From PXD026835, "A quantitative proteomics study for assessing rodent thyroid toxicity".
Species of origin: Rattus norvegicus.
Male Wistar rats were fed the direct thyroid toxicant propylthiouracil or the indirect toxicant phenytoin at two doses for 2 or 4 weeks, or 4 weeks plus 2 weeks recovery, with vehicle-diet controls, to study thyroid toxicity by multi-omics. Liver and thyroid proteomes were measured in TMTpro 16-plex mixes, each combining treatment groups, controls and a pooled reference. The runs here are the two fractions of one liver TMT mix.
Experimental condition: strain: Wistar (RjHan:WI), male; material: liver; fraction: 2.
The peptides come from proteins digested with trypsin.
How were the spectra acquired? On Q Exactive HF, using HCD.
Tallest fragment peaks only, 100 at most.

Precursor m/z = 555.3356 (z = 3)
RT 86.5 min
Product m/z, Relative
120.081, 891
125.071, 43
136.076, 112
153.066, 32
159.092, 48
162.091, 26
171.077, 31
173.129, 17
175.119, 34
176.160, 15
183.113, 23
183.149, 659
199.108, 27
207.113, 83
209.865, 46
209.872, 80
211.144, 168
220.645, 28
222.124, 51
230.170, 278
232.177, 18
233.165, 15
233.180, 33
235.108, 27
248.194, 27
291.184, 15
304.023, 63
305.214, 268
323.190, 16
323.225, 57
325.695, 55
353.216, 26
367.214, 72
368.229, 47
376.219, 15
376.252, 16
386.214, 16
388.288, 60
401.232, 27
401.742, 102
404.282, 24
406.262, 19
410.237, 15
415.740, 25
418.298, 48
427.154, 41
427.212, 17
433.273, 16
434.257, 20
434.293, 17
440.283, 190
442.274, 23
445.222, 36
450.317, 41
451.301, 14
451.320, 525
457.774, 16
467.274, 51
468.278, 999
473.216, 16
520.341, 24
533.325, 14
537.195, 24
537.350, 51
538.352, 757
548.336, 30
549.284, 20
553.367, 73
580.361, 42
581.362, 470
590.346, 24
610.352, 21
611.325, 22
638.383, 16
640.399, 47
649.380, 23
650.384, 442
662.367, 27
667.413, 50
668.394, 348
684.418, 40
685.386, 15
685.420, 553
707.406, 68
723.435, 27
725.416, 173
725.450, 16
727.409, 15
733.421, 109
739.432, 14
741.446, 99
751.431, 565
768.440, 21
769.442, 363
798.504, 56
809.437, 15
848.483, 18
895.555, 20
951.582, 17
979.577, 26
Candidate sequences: {"[TMTpro]-YLSTPIFSK[TMTpro]": "secure, 99%"}
PTMs: a TMTpro tag on the N-terminus and a TMTpro tag on K9
Elemental formula: C67[13C]14H128N12[15N]4O20
Explained intensity: 75%
Precursor neutral mass: 1662.985 Da
Order not shown by the fragments: none
Assigned peaks:
120.081,imm(F)
136.076,imm(Y)
183.149,PI-CO internal
199.108,TP internal
207.113,FS-CO internal
211.144,PI internal
235.108,FS internal
305.214,tag ion
434.293,y1-NH3
440.283,a1
451.320,y1
468.278,b1
520.341,y2-H2O
538.352,y2
553.367,a2
581.362,b2
590.346,y8-NH3^2
640.399,a3
650.384,b3-H2O
667.413,y3-H2O
668.394,b3
685.420,y3
741.446,a4
751.431,b4-H2O
769.442,b4
798.504,y4
848.483,b5-H2O
895.555,y5
951.582,a6
979.577,b6